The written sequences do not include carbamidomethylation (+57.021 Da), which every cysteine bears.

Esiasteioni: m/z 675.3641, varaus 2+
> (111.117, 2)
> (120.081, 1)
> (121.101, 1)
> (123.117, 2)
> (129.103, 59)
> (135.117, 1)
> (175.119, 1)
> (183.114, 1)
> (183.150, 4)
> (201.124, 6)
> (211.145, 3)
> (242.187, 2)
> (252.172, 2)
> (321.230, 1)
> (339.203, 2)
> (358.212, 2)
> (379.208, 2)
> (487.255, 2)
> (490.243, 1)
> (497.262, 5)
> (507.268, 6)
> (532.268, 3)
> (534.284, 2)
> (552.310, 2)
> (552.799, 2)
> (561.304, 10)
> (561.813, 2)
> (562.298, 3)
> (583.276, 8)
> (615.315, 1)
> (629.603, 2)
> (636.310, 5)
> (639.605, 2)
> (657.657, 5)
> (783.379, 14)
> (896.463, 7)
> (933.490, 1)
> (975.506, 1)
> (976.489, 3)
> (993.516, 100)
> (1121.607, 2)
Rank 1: DLKPLFEQFGR [about even]; DLKPIFEQFGR [about even]
Observed mass: 1348.714 Da
Peaks accounted for for the leading candidate: imm(F) at 120.081, y1 at 175.119, PL-CO internal at 183.150, a2 at 201.124, PL internal at 211.145, LK internal at 242.187, b3-H2O at 339.203, PLF internal at 358.212, y3 at 379.208, PLFE internal at 487.255, y4-NH3 at 490.243, y8++ at 497.262, y4 at 507.268, y9-H2O++ at 552.310, y9-NH3++ at 552.799, y9++ at 561.304, PLFEQ internal at 615.315, y5 at 636.310, y6 at 783.379, y7 at 896.463, y8-H2O at 975.506, y8-NH3 at 976.489, y8 at 993.516, y9 at 1121.607

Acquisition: Material from Homo sapiens was analysed. enzyme=trypsin. Fragmentation was done with HCD.